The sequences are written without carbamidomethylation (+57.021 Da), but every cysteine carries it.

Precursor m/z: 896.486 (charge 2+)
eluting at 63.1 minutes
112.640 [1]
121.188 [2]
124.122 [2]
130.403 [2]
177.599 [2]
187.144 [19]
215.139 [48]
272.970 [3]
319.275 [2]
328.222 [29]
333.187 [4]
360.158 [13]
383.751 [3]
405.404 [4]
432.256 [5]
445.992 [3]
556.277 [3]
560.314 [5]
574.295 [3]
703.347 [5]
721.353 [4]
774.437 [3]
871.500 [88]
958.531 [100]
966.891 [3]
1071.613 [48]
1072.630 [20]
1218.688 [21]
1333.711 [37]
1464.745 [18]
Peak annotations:
333.187: y3 +ASR
432.256: y4 +V
560.314: y5 +Q
774.437: y7 +TL
871.500: y8 +P
958.531: y9 +S
1071.613: y10 +L
1218.688: y11 +F
1333.711: y12 +D
1464.745: y13 +M
215.139: b2 +TL
328.222: b3 +L
574.295: b5 +MD
721.353: b6 +F
556.277: b5-H2O
703.347: b6-H2O
187.144: a2
360.158: int(LMD)
Proposed peptide: TLLMDFLSPTLQVASR [0.99]
Modified residues: none | Backbone bonds with an ion: 11 of 15 | Source protein: Bcl-2-like protein 15 (BCL2L15, Q5TBC7) | Organism: Homo sapiens

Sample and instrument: Sample organism: Homo sapiens. Fragmented by HCD.